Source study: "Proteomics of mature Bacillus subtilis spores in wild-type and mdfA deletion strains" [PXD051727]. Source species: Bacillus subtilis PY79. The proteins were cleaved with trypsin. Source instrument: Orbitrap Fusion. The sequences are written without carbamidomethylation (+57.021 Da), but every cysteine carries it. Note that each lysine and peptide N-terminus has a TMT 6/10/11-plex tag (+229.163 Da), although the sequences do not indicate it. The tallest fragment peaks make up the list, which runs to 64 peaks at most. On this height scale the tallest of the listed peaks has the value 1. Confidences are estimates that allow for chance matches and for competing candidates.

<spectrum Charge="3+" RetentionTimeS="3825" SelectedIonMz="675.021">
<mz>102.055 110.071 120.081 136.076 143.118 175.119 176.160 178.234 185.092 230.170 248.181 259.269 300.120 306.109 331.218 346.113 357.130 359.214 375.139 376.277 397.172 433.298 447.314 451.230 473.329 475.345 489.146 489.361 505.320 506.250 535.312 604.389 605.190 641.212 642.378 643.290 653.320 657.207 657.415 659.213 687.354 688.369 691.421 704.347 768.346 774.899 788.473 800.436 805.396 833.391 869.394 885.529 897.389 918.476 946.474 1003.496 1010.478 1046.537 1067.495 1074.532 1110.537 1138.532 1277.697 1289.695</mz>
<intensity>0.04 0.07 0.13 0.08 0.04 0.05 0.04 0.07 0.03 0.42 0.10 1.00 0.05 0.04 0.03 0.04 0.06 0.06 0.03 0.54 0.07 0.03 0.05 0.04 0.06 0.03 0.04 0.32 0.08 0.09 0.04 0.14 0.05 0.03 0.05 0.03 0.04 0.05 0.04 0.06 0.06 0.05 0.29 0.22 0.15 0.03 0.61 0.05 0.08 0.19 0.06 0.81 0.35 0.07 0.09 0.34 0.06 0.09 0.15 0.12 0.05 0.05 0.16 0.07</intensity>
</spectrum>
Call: EM(ox)FDELGAPPSDIK
Match probability: 0.99
Molecular formula: C84[13C]8H145N17[15N]2O29S
Intensity explained: 65%
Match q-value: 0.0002
Peak annotations: 376.277 [y1 +K], 489.361 [y2 +I], 604.389 [y3 +D], 691.421 [y4 +S], 788.473 [y5 +P], 885.529 [y6 +P], 359.214 [b1 +E], 506.250 [b2 +M(ox)], 653.320 [b3 +F], 768.346 [b4 +D], 897.389 [b5 +E], 1010.478 [b6 +L], 1067.495 [b7 +G], 1138.532 [b8 +A], 704.347 [b4-64], 833.391 [b5-64], 946.474 [b6-64], 1003.496 [b7-64], 1074.532 [b8-64], 331.218 [a1], 869.394 [a5], 1110.537 [a8], 185.092 [internal PS], 300.120 [internal PSD], 397.172 [internal PPSD], 102.055 [imm(E)], 120.081 [imm(F)], 230.170 [cleaved tag]